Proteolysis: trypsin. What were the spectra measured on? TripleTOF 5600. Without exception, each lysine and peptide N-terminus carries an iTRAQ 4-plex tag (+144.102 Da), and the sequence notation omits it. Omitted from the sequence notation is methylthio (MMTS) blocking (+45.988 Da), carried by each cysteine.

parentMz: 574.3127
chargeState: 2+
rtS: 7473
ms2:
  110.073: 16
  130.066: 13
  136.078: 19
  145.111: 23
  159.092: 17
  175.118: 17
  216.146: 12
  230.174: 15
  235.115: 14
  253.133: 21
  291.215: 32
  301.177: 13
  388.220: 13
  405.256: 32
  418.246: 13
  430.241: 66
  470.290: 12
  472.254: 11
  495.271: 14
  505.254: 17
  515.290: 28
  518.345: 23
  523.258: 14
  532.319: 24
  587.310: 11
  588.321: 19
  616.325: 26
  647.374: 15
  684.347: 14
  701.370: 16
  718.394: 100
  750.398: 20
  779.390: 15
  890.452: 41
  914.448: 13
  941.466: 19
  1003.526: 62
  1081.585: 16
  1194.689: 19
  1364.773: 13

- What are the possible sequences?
  1. LGDWPLFR | 0.98

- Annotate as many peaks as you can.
  175.118 [y(1)], 532.319 [y(4)], 718.394 [y(5)], 890.452 [y(7)], 430.241 [b(3)], 616.325 [b(4)], 418.246 [y(3)-NH3], 515.290 [y(4)-NH3], 701.370 [y(5)-NH3], 588.321 [a(4)], 159.092 [immonium W], 145.111 [intact tag]

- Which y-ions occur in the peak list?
  y1, y4, y5 and y7.

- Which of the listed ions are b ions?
  b3 and b4.

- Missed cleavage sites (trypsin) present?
  Count: 0.

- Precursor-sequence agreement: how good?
  -17.3 ppm, based on a calculated m/z of 574.3227.